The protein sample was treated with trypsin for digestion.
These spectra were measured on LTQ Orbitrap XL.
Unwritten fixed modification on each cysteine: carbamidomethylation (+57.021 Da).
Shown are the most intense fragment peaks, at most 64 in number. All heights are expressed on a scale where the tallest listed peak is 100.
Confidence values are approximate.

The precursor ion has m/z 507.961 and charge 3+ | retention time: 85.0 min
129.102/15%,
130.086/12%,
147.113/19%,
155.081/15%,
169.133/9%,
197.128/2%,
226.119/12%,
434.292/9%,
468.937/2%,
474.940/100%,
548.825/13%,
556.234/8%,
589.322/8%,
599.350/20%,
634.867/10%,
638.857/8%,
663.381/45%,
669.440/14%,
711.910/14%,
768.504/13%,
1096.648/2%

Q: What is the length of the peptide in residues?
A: 16 residues long.

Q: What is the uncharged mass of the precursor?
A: Take the m/z, subtract 1.00728, multiply what remains by 3, and you get 1520.861 Da.

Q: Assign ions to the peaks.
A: y1 147.113, y6 669.440, y7 768.504, y8++ 434.292, y11 1096.648, y11++ 548.825, y12++ 599.350, y13++ 634.867, y14++ 663.381, y15++ 711.910, y15+++ 474.940, b2 197.128, b14++ 638.857, y1-H2O 129.102, y1-NH3 130.086, a2 169.133, internal-PG 155.081, internal-PGA 226.119

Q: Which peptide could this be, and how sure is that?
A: VPGATGGDVVVRPAVK (0.99)